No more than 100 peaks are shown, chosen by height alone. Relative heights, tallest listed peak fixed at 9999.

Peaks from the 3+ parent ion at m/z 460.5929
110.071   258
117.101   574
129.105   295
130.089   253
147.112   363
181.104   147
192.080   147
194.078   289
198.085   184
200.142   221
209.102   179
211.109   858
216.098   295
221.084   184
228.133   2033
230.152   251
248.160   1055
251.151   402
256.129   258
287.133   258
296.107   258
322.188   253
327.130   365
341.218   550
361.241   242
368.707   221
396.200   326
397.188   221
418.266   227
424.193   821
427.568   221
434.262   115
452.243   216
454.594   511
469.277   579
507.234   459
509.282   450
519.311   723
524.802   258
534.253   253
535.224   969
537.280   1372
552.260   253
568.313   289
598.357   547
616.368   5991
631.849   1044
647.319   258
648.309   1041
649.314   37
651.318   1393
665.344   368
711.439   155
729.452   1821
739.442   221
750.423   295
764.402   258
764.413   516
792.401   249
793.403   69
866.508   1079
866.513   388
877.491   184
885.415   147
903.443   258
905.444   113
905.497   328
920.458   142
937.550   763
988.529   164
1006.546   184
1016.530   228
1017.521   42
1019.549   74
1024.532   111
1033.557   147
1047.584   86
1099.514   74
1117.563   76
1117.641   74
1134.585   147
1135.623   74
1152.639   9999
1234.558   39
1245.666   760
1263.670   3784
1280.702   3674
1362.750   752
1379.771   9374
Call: VQSQAHLPTGLTK
Confidence: confident
Modified residues: none
Calculated monoisotopic mass: 1378.7569 Da
Share of listed intensity explained: 62%
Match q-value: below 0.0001
Observed mass: 1378.757 Da
What each peak is:
* 110.07 = H immonium
* 147.11 = y1
* 200.14 = a2
* 209.10 = AH internal
* 211.11 = b2-NH3
* 216.10 = QS internal
* 228.13 = b2
* 230.15 = y2-H2O
* 248.16 = y2
* 251.15 = y5-H2O^2+
* 256.13 = PTG internal
* 287.13 = SQA internal
* 322.19 = AHL internal
* 361.24 = y3
* 418.27 = y4
* 424.19 = SQAH internal
* 427.57 = y12^3+
* 454.59 = precursor-H2O^3+
* 469.28 = y9^2+
* 519.31 = y5
* 524.80 = y10-NH3^2+
* 568.31 = y11-NH3^2+
* 598.36 = y6-H2O
* 616.37 = y6
* 631.85 = y12-H2O^2+
* 651.32 = b6
* 711.44 = y7-H2O
* 729.45 = y7
* 764.40 = b7
* 866.51 = y8
* 937.55 = y9
* 1047.58 = y10-H2O
* 1135.62 = y11-NH3
* 1152.64 = y11
* 1263.67 = y12-NH3
* 1280.70 = y12

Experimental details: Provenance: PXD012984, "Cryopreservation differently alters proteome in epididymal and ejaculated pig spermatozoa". Sample source (organism): Sus scrofa domesticus. The sample: material: spermatozoa. Digestion was done with trypsin. Measurements were performed with TripleTOF 5600 as the instrument.